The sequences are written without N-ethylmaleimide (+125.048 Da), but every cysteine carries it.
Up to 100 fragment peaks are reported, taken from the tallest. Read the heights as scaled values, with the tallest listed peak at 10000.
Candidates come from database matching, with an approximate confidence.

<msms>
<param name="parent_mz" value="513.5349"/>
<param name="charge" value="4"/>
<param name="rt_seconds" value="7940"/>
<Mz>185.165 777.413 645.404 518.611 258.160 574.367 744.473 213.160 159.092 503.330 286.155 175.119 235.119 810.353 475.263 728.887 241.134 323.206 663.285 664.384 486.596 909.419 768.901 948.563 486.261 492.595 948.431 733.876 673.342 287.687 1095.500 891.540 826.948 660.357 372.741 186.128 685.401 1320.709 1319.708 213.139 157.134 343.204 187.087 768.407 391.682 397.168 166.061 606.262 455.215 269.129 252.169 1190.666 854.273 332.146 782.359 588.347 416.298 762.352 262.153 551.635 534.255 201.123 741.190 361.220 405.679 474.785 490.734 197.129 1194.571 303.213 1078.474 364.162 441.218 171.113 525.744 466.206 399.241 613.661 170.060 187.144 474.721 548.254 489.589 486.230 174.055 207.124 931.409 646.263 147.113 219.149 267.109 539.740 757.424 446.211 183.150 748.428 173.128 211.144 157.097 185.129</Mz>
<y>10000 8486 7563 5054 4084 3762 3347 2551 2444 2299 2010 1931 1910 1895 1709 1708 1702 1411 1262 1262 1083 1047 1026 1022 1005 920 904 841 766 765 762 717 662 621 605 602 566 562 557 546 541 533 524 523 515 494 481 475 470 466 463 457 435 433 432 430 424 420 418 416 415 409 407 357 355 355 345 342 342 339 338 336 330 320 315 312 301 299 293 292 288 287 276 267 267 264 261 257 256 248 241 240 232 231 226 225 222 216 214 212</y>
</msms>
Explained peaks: y1 +R (175.119), y2 +K (303.213), y3 +I (416.298), y4 +S (503.330), y4++ (252.169), y5 +A (574.367), y5++ (287.687), y6 +A (645.404), y6++ (323.206), y7 +V (744.473), y7++ (372.741), y8 +F (891.540), y9 +G (948.563), y9++ (474.785), y11 +NQ (1190.666), y12 +E (1319.708), y12++ (660.357), y13++ +H (728.887), y13+++ (486.261), y14++ +P (777.413), y14+++ (518.611), y15++ +V (826.948), y15+++ (551.635), y16+++ +W (613.661), b2 +LV (213.160), b3 +W (399.241), y14-H2O++ (768.407), y14-NH3++ (768.901), a2 (185.165), internal VA (171.113), internal SI-CO (173.128), internal VP (197.129), internal SI (201.123), internal PH-CO (207.124), internal PH (235.119), internal VW-CO (258.160), internal HE (267.109), internal VW (286.155), internal PHE (364.162), internal PHENQ (606.262), internal PHENQG (663.285), imm(W) (159.092), y13+++ isotope (486.596), y12 isotope (1320.709)
Best hit: LVWVPHENQGFVAASIKR
Reliability: 0.99
Modified residues: none; Cleavages seen: 15 of 17; Neutral mass: 2050.110 Da; Order not fixed by the main ion series: L1-V2, N8-Q9

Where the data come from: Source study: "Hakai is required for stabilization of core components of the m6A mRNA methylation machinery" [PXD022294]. The sample was taken from Drosophila melanogaster. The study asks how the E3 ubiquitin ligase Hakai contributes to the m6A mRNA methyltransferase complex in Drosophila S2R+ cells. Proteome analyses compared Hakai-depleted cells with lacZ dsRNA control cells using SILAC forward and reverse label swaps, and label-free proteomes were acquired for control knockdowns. Recorded for this sample: strain: S2R+; material: cells; genotype: control knockdown (lacZ dsRNA). The proteins were cleaved with trypsin. For these measurements the instrument was Q Exactive Plus and fragmentation was done by HCD.